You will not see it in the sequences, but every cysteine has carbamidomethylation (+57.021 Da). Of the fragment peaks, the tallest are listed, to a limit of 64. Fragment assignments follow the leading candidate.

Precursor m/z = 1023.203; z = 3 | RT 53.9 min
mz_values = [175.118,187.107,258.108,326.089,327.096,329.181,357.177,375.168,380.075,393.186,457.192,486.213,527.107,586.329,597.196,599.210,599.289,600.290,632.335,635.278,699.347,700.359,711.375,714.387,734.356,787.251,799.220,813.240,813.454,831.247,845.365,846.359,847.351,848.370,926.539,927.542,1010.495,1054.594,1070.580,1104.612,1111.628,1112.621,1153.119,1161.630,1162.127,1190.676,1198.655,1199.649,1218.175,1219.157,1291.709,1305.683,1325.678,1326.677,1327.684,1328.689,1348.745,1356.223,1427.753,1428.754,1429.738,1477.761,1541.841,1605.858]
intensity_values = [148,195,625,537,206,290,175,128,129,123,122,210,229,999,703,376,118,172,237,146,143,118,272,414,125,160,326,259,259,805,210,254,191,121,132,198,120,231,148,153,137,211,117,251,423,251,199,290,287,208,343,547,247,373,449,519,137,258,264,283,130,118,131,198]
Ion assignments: 258.108 b3, 329.181 a4, 357.177 b4, 486.213 b5, 635.278 y5, 734.356 y6, 1010.495 y8, 1104.612 y19++, 1153.119 y20-NH3++, 1161.630 y20++, 1162.127 y20++ isotope, 1218.175 y21++, 1291.709 y22++, 1305.683 y11, 1356.223 y23++, 1605.858 y14
Assignment: AADVEFLNTFQLLTAKPVVYLVNMNEK
Chance of being right: 90%
Other possibilities: -
Mods: none
Protein: Obg-like ATPase 1 (LOC104248933, A0A1U7YXY2)
Residues: 208-234
Precursor neutral mass: 3066.587 Da
Order taken from the database: A1-D3, T9-L13, T14-K16, P17-V19, Y20-L21, N23-K27

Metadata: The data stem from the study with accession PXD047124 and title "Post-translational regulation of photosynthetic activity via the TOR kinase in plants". Biological source: Nicotiana benthamiana. The sample: material: leaf; treatment: vehicle (DMSO). For digestion, trypsin was used. The instrument was Q Exactive, and the fragmentation method was HCD.